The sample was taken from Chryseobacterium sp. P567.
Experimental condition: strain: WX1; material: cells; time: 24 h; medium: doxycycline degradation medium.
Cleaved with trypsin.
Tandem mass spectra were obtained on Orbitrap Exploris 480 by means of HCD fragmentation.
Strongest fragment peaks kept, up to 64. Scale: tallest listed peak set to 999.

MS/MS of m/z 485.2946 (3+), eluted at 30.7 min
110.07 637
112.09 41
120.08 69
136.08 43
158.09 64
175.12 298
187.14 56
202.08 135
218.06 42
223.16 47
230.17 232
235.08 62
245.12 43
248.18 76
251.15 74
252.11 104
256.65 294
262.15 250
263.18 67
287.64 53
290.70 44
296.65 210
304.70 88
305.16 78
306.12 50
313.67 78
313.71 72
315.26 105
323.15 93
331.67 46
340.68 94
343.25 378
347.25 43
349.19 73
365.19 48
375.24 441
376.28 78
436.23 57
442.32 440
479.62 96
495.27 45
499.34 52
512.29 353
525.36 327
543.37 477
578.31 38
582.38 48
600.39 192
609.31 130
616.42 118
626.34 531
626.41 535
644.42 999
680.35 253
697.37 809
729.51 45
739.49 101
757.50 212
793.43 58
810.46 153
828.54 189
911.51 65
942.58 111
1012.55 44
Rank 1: [+229.1629]-IVTTIANHLSR 99%
Modified residues: a TMT 6/10/11-plex tag on the N-terminus
Formula: C61[13C]4H113N18[15N]O18
Precursor error: +0.3 ppm
Explained intensity: 86%
Backbone bonds with an ion: 10 of 10
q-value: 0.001
Measured neutral mass: 1452.862 Da
Order taken from the database: none
Fragment matches: {"y1": 175.12, "y2": 262.15, "y3": 375.24, "y4": 512.29, "y4^2": 256.65, "y5": 626.34, "y5^2": 313.67, "y6": 697.37, "y6^2": 349.19, "y7": 810.46, "y8": 911.51, "y9": 1012.55, "b1": 343.25, "b2": 442.32, "b3": 543.37, "b4": 644.42, "b5": 757.50, "b6": 828.54, "b7": 942.58, "y1-NH3": 158.09, "y2-NH3": 245.12, "y4-NH3": 495.27, "y5-NH3": 609.31, "y5-NH3^2": 305.16, "y6-NH3": 680.35, "y6-NH3^2": 340.68, "y7-NH3": 793.43, "b3-H2O": 525.36, "b4-H2O": 626.41, "b5-H2O": 739.49, "a1": 315.26, "a4": 616.42, "a5": 729.51, "parent-NH3^3": 479.62, "int. HL-CO": 223.16, "int. HL": 251.15, "int. NH": 252.11, "int. ANH": 323.15, "int. NHL": 365.19, "int. IANH": 436.23, "imm(H)": 110.07, "imm(R-NH3)": 112.09, "intact tag": 230.17}